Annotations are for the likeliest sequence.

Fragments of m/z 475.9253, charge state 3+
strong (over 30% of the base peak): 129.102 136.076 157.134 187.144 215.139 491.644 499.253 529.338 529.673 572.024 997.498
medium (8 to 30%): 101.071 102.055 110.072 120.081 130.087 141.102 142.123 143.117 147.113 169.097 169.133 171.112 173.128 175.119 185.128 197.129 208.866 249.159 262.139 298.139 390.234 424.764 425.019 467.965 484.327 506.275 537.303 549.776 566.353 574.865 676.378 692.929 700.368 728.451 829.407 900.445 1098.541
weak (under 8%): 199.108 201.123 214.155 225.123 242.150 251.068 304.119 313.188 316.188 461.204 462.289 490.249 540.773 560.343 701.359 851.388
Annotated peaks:
imm E 102.055
imm F 120.081
y1-18 129.102
y1-17 130.087
imm Y 136.076
int PA-28 141.102
y1 147.113
int PA 169.097
int TP-28 171.112
a2 187.144
b2-18 197.129
int TP 199.108
b2 215.139
y2 262.139
int PAE 298.139
int TIT 316.188
y3 390.234
int PAEY 461.204
y8-18^2 490.249
y8^2 499.253
y4 537.303
y9-18^2 540.773
y9^2 549.776
y5 700.368
y6 829.407
y7 900.445
y8 997.498
y9 1098.541
Leading candidate: ITITPAEYFKDK (99%)
PTMs: none
Calculated mass: 1424.7551 Da
Mass error: -0.7 ppm
Neutral mass: 1424.754 Da
Order taken from the database: I1-T2

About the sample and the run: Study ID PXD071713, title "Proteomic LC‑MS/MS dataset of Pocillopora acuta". Sample from Pocillopora acuta. Sample conditions: material: whole larvae (pool of 10); time: planula larva. Digestion of the proteins employed trypsin. Instrument used: Q Exactive HF. Fragmentation used: HCD.